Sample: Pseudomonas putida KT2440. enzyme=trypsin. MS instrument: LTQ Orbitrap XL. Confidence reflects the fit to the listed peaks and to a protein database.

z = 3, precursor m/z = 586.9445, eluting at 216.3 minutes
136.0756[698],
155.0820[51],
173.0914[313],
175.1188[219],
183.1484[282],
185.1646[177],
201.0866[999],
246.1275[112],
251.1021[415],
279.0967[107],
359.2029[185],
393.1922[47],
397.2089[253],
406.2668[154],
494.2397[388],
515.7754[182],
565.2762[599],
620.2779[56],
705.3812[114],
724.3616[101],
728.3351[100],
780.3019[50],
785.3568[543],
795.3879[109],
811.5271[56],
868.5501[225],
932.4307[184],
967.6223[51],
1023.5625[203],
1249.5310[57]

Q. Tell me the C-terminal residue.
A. That is arginine (R).

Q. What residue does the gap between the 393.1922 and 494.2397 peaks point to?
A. Between the peaks lies a gap of 101.0475, matching threonine (T), for which the residue mass is 101.0477.

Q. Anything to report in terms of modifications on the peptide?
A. Modifications to report: none.

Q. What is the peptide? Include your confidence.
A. AEVPLGEMFGYATSMR
Conf.: near certain, 99%

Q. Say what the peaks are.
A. 136.0756: immonium Y, 173.0914: a2, 175.1188: y1, 201.0866: b2, 393.1922: y3, 397.2089: b4, 494.2397: y4, 565.2762: y5, 728.3351: y6, 785.3568: y7, 932.4307: y8, 1249.5310: y11

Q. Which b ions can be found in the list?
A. b2 and b4.

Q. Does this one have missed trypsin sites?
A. Missed sites: 0.